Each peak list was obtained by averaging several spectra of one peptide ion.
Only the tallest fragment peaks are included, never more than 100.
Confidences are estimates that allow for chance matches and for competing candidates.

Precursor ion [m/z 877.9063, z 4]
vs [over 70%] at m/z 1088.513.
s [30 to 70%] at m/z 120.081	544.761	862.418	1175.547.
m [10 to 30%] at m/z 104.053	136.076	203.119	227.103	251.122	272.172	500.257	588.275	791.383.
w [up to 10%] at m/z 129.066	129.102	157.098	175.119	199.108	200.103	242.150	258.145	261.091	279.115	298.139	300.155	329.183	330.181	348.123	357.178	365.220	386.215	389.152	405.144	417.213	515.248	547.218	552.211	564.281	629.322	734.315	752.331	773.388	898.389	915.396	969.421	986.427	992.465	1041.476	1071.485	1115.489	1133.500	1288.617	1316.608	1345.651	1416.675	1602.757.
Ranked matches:
1. FMSDASIYAFLSMEQ(+0.98)AIADAGLSPEAYQNNPR, 99%
Formula: C154H230N38O52S2
Monoisotopic mass: 3507.5963 Da
Intensity explained: 85%
Cleavages seen: 18 of 31
Protein's organism: Escherichia coli
Order not fixed by the main ion series: F1-M2, S3-A5, S6-I7, L11-I17, A18-D19, P24-E25, Y27-Q28
Assignments:
1088.513	y9
120.081	immonium F
1175.547	y10
544.761	y9++
862.418	y7
791.383	y6
136.076	immonium Y
272.172	y2
251.122	a2
227.103	int(PE)
500.257	y4
104.053	immonium M
588.275	y10++
1345.651	y12
986.427	b9
298.139	int(PEA)
199.108	int(PE-CO)
386.215	y3
734.315	b7-H2O
175.119	y1
1115.489	b10-H2O
279.115	b2
1071.485	y9-NH3
752.331	b7
1133.500	b10
1602.757	y15
1288.617	y11
1416.675	y13
129.066	int(AG)
261.091	int(ME)
915.396	b8
357.178	int(DAGL)
242.150	int(AGL)
405.144	int(MSDA)
552.211	b5
300.155	int(IAD)
348.123	int(SME)
329.183	int(AGLS)
258.145	int(GLS)

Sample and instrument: Source species: Escherichia coli. Fragmented using HCD.